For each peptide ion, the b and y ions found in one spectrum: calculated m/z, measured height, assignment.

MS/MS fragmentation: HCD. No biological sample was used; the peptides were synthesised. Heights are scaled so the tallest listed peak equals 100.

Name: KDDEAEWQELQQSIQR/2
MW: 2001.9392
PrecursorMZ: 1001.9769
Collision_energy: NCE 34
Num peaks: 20
175.119 40 y1+
244.129 26 b2+
303.178 23 y2+
359.156 31 b3+
416.262 13 y3+
488.199 14 b4+
503.294 41 y4+
559.236 22 b5+
631.352 38 y5+
688.278 34 b6+
759.411 44 y6+
872.495 52 y7+
874.358 19 b7+
1001.537 100 y8+
1129.596 71 y9+
1131.459 6 b9+
1244.543 3 b10+
1315.675 59 y10+
1444.718 19 y11+
1515.755 9 y12+

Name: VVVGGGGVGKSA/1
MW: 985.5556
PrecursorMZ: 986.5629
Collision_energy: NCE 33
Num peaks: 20
177.087 3 y2+
199.144 49 b2+
298.213 10 b3+
305.182 23 y3+
355.234 10 b4+
362.203 58 y4+
412.255 10 b5+
461.272 17 y5+
469.277 11 b6+
518.293 22 y6+
526.298 100 b7+
575.315 26 y7+
625.367 33 b8+
632.336 28 y8+
682.388 13 b9+
689.358 86 y9+
788.426 58 y10+
810.483 9 b10+
887.495 11 y11+
897.515 33 b11+

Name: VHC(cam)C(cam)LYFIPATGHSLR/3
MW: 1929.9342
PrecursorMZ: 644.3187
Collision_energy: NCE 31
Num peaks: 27
175.119 2 y1+
237.135 6 b2+
256.651 1 y4++
285.161 1 y5++
288.203 1 y2+
335.644 3 b5++
335.685 3 y6++
371.204 4 y7++
375.235 3 y3+
397.165 3 b3+
417.175 3 b6++
419.730 35 y8++
476.272 2 y9++
490.710 2 b7++
512.294 3 y4+
557.196 4 b4+
569.315 7 y5+
670.280 9 b5+
670.363 11 y6+
741.400 12 y7+
833.343 29 b6+
838.453 100 y8+
951.537 4 y9+
980.412 28 b7+
1093.496 6 b8+
1098.605 3 y10+
1261.669 1 y11+

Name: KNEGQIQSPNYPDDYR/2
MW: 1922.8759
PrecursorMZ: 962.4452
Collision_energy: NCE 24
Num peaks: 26
175.119 6 y1+
243.145 5 b2+
338.182 100 y2+
372.188 10 b3+
453.209 21 y3+
557.268 12 b5+
665.289 58 y5+
670.352 26 b6+
798.410 24 b7+
828.352 7 y6+
885.442 30 b8+
898.398 27 y15++
942.395 4 y7+
1039.448 52 y8+
1096.538 5 b10+
1126.480 49 y9+
1254.539 34 y10+
1259.601 31 b11+
1367.623 20 y11+
1471.681 11 b13+
1495.681 3 y12+
1552.703 19 y13+
1586.708 64 b14+
1681.745 11 y14+
1749.771 4 b15+
1795.788 7 y15+

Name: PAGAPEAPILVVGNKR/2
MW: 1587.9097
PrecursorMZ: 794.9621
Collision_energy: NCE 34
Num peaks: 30
169.097 16 b2+
175.119 9 y1+
226.119 71 b3+
297.156 45 b4+
303.214 2 y2+
394.208 3 b5+
417.257 1 y3+
474.278 9 y4+
498.322 7 y9++
523.251 5 b6+
533.840 7 y10++
573.347 12 y5+
594.288 7 b7+
598.362 1 y11++
646.888 16 y12++
672.415 12 y6+
682.406 2 y13++
691.341 1 b8+
710.917 1 y14++
746.436 1 y15++
785.499 11 y7+
804.425 1 b9+
898.583 5 y8+
995.636 78 y9+
1066.673 24 y10+
1195.716 10 y11+
1292.769 100 y12+
1363.806 3 y13+
1420.827 10 y14+
1491.864 3 y15+

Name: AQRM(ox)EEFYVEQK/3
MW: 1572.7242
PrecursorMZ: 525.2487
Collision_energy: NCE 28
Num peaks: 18
147.113 42 y1+
200.103 18 b2+
275.171 19 y2+
316.645 17 b5++
333.676 20 y5++
381.166 55 b6++
404.214 26 y3+
407.211 20 y6++
454.700 15 b7++
503.282 85 y4+
536.232 11 b8++
632.282 22 b5+
666.346 100 y5+
687.822 41 y10++
751.851 14 y11++
761.325 40 b6+
813.414 63 y6+
908.393 27 b7+

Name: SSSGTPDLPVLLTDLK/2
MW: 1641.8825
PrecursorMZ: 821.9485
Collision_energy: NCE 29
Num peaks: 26
147.113 1 y1+
175.071 3 b2+
260.197 6 y2+
262.103 1 b3+
319.125 2 b4+
375.224 2 y3+
420.173 10 b5+
449.784 1 y8++
476.271 10 y4+
506.326 1 y9++
589.356 8 y5+
612.366 16 y11++
632.252 1 b7+
662.890 3 y12++
702.440 8 y6+
745.336 2 b8+
801.508 2 y7+
898.561 44 y8+
941.457 1 b10+
1011.645 12 y9+
1054.542 1 b11+
1126.672 7 y10+
1223.725 100 y11+
1324.772 2 y12+
1381.794 4 y13+
1468.826 1 y14+

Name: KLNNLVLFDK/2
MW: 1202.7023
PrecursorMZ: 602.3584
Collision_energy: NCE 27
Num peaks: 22
147.113 71 y1+
242.186 25 b2+
262.140 100 y2+
292.182 1 b5++
341.716 5 b6++
356.229 9 b3+
398.258 3 b7++
409.208 75 y3+
470.272 5 b4+
471.792 1 b8++
522.292 67 y4+
529.306 1 b9++
583.356 18 b5+
621.361 37 y5+
682.425 35 b6+
734.445 14 y6+
795.509 34 b7+
848.488 14 y7+
942.577 25 b8+
962.531 75 y8+
1057.604 35 b9+
1075.615 71 y9+

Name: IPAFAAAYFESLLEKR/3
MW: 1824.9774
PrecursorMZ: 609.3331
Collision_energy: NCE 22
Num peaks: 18
175.119 3 y1+
211.144 24 b2+
282.181 9 b3+
303.214 13 y2+
373.232 8 y6++
429.250 7 b4+
500.287 4 b5+
511.287 4 y8++
545.341 9 y4+
592.819 3 y9++
628.338 3 y10++
642.361 3 b7+
663.856 21 y11++
699.375 51 y12++
745.457 5 y6+
772.909 38 y13++
808.428 100 y14++
856.954 73 y15++

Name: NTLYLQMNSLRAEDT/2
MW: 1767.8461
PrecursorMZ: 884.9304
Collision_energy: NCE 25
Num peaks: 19
120.066 7 y1+
216.098 46 b2+
235.092 16 y2+
329.182 49 b3+
492.245 46 b4+
591.273 34 y5+
605.329 21 b5+
667.848 11 b11++
733.388 12 b6+
767.888 17 b13++
791.389 22 y7+
864.428 13 b7+
905.432 41 y8+
1036.473 49 y9+
1164.531 75 y10+
1277.615 100 y11+
1334.688 22 b11+
1440.679 74 y12+
1553.763 15 y13+